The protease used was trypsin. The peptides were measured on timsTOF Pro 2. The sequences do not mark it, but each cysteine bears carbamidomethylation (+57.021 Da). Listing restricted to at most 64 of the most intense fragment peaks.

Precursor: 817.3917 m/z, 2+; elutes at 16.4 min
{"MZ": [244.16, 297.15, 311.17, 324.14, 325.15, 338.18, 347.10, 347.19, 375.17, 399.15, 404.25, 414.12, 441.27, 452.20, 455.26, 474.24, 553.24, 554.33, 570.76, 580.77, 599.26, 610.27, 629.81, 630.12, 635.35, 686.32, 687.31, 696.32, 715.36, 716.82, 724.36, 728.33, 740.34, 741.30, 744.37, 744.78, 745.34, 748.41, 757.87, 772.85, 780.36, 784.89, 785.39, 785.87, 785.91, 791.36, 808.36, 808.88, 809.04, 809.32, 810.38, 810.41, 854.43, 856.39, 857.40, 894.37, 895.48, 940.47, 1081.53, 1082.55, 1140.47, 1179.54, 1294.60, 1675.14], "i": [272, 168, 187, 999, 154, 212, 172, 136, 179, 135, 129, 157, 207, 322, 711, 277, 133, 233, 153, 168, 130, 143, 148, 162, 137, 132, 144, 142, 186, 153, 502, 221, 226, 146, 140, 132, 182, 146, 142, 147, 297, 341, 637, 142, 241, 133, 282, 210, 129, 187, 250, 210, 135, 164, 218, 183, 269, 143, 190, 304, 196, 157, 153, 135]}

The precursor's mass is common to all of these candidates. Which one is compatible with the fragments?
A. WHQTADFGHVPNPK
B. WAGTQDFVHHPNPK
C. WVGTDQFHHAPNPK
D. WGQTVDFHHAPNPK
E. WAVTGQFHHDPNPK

A, namely WHQTADFGHVPNPK.

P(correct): 99%
Peak assignments: 244.16 y2; 311.17 int(VPN); 324.14 b2; 452.20 b3; 455.26 y4; 554.33 y5; 687.31 b12-NH3^2; 715.36 y13-H2O^2; 724.36 y13^2; 748.41 y7; 808.88 precursor-NH3^2; 895.48 y8; 1081.53 y10; 1179.54 b10